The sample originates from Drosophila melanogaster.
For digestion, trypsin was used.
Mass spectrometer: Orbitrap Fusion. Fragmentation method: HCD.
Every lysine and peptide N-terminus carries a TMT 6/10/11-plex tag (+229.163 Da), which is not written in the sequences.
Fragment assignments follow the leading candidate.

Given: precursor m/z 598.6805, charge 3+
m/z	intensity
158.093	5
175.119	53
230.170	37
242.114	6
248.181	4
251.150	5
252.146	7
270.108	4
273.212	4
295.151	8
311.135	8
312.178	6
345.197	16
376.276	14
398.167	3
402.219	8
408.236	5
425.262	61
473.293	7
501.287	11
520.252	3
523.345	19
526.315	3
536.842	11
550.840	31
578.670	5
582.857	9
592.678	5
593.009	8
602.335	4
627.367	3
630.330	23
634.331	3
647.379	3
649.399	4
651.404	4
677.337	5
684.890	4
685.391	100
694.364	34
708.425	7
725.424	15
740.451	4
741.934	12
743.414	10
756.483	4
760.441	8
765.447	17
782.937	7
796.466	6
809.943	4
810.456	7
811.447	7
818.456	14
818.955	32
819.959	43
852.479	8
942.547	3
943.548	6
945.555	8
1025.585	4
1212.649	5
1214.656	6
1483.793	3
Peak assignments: 175.119: y1 +R, 312.178: y2 +H, 425.262: y3 +I, 694.364: y6 +PGD, 526.315: y7++ +K, 582.857: y8++ +L, 647.379: y9++ +E, 725.424: y11++ +GV, 345.197: b1 +D, 402.219: b2 +G, 501.287: b3 +V, 630.330: b4 +E, 743.414: b5 +L, 550.840: b6++ +K, 685.391: b9++ +PGD, 741.934: b10++ +I, 810.456: b11++ +H, 158.093: y1-NH3, 295.151: y2-NH3, 408.236: y3-NH3, 677.337: y6-NH3, 473.293: a3, 602.335: a4, 592.678: prec-H2O+++, 593.009: prec-NH3+++, 251.150: internal-IH, 270.108: internal-PGD, 520.252: internal-PGDIH, 627.367: internal-KPGD, 230.170: tag ion
Potential peptides: {"DGVELKPGDIHR": 0.99}
Explained intensity: 63%
Bonds covered: 9 of 11
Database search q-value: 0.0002
Protein: Stretchin-Mlck, isoform U (Strn-Mlck, A0A0B4KG35)
Protein positions: 671-682
Residues whose order the peaks leave open: P7-D9